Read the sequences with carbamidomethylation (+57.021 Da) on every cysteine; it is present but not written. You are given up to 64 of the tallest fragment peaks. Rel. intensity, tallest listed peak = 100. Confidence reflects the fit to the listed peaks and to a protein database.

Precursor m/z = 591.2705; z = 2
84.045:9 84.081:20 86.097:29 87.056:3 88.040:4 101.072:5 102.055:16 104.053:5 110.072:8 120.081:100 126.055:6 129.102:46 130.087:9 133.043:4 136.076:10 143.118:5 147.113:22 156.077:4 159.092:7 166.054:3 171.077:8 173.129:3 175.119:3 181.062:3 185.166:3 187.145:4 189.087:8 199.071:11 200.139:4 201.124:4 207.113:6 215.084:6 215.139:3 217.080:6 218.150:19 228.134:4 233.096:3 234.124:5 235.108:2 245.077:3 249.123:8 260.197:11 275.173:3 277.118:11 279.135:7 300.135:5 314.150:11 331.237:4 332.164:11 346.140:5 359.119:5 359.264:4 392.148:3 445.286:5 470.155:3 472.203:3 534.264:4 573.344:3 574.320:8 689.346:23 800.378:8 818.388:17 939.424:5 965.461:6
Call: ESFEDENIAK - 0.99
Mods: none
Formula: C50H76N12O21
Calculated monoisotopic mass: 1180.5248 Da
Precursor error: +1.4 ppm
Matched intensity: 72%
Backbone bonds with an ion: 7 of 9
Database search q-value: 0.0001
Protein: Spermatogenesis-associated protein 20-like TRX domain-containing protein (NEMVEDRAFT_v1g171824, A7SLB5)
Protein positions: 69-78
Protein's organism: Nematostella vectensis
Neutral mass: 1180.526 Da
Order taken from the database: E1-S2, E6-N7
Fragment assignments: 84.045: immonium E-H2O, 84.081: immonium K-NH3, 86.097: immonium L/I, 87.056: immonium N, 88.040: immonium D, 102.055: a1, 120.081: immonium F, 129.102: y1-H2O, 130.087: y1-NH3, 147.113: y1, 189.087: a2, 199.071: b2-H2O, 200.139: y2-H2O, 201.124: y2-NH3, 207.113: internal SF-CO, 217.080: b2, 218.150: y2, 228.134: internal NI, 235.108: internal SF, 245.077: internal ED, 249.123: internal FE-CO, 277.118: internal FE, 331.237: y3, 346.140: b3-H2O, 359.119: internal DEN, 392.148: internal FED, 472.203: internal DENI, 574.320: y5, 689.346: y6, 800.378: y7-H2O, 818.388: y7, 965.461: y8

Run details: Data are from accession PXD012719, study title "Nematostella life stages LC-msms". Organism: Nematostella vectensis. Digestion of the proteins employed trypsin. For these measurements the instrument was Q Exactive and fragmentation was done by HCD.